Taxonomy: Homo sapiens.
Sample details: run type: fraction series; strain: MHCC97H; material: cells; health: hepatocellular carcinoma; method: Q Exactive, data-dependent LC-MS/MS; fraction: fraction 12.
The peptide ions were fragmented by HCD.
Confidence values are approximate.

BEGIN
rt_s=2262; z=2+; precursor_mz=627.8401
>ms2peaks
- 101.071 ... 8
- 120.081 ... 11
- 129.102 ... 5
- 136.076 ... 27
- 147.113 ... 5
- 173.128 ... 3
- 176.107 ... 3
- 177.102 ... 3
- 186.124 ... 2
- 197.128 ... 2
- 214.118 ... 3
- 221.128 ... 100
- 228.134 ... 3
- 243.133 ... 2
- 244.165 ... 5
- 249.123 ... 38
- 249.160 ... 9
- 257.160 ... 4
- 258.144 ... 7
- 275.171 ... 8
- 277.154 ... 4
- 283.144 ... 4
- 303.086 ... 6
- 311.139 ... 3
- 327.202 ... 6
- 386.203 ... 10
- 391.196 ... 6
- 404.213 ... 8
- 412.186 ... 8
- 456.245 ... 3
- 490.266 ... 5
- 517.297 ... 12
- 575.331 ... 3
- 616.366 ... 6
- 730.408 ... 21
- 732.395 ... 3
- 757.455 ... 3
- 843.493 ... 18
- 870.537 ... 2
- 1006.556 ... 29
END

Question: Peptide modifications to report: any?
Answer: Negative.

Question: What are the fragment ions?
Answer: 101.071 Imm-Q, 120.081 Imm-F, 129.102 y1-18, 136.076 Imm-Y, 147.113 y1, 186.124 internal NV-28, 214.118 internal NV, 221.128 a2, 228.134 internal LN, 243.133 internal LE, 249.123 b2, 249.160 internal YL-28, 257.160 y2-18, 258.144 y2-17, 275.171 y2, 277.154 internal YL, 283.144 internal FY-28, 311.139 internal FY, 327.202 internal LNV, 386.203 y3-18, 391.196 internal YLN, 404.213 y3, 412.186 b3, 456.245 internal NVLE, 490.266 internal YLNV, 517.297 y4, 616.366 y5, 730.408 y6, 843.493 y7, 1006.556 y8

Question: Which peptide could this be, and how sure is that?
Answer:
1) TFYLNVLEQK: high

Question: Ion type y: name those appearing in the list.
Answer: y1, y2, y3, y4, y5, y6, y7 and y8.

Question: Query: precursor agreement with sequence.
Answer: The calculated value is m/z 627.8401, and the resulting error is 0.0 ppm.

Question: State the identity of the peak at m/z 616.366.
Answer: That peak, m/z 616.366, is y5: the last 5 residues (VLEQK), charge 1+.